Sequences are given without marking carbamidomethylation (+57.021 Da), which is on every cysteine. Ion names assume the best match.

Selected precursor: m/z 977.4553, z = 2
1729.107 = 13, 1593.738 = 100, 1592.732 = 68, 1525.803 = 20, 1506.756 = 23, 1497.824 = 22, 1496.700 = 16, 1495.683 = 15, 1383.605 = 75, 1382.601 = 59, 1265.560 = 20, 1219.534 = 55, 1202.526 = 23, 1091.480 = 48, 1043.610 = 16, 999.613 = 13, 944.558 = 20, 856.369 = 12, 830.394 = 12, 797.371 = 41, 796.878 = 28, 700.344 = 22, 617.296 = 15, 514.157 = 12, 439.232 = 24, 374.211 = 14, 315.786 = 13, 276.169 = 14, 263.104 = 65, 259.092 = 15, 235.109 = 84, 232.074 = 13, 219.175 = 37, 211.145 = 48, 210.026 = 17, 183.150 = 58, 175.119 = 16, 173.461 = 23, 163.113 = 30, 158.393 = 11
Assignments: {"y1": 175.119, "int PL-CO": 183.150, "int PL": 211.145, "a2": 235.109, "b2": 263.104, "y2": 276.169, "int PLY": 374.211, "y3": 439.232, "int PLYQD": 617.296, "y5": 700.344, "y12 2+": 796.878, "y8": 1091.480, "y9-NH3": 1202.526, "y9": 1219.534, "y10": 1382.601, "y10 isotope": 1383.605, "y11": 1495.683, "y12": 1592.732, "y12 isotope": 1593.738}
Interpretation: DFVPLYQDFENFYTR, high
Modifications: none | Calculated mass: 1952.8945 Da | Mass error: +0.8 ppm | Matched intensity: 67% | Backbone bonds with an ion: 10 of 14 | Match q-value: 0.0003 | Taxon: Homo sapiens | Measured neutral mass: 1952.896 Da | Order taken from the database: D1-F2, D8-E10, N11-F12

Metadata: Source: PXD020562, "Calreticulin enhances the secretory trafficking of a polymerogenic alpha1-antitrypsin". The sample comes from Homo sapiens. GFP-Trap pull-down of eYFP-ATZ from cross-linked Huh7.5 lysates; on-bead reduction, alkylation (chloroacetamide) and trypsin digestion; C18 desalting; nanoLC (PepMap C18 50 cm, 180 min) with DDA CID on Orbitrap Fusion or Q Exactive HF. Sample conditions: strain: Huh7.5; material: hepatoma cells; treatment: transfected with eYFP-ATZ; extract: GFP-Trap pull-down of eYFP-ATZ. Digestion of the proteins employed trypsin. Fragmentation | HCD.